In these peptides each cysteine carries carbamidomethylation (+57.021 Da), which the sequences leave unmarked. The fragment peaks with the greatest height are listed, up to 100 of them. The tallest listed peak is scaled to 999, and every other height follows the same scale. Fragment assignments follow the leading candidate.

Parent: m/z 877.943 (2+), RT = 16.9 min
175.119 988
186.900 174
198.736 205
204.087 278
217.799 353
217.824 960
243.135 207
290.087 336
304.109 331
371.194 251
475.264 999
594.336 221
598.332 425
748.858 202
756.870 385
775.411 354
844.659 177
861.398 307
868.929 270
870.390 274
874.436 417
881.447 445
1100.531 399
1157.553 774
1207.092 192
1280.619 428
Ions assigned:
  175.119 y1
  475.264 y5
  874.436 y9
  1100.531 y11
  1157.553 y12
  756.870 y15++
  243.135 b2
  371.194 b3
  598.332 b5
  881.447 b8
  1280.619 b12
  868.929 precursor-H2O++
Peptide call: LEQARGPEAQAESAAAR
Assignment confidence: probable
PTMs: none
Calculated mass: 1753.8707 Da
Share of listed intensity explained: 58%
Cleavages seen: 7 of 16
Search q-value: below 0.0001

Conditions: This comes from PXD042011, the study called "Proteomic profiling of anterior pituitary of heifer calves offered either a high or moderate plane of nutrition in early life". Taxonomy: Bos taurus. Conditions of this sample: material: anterior pituitary; time: 21 weeks of age. Digest: trypsin. The mass spectrometer used was Q Exactive HF, with HCD as the fragmentation method.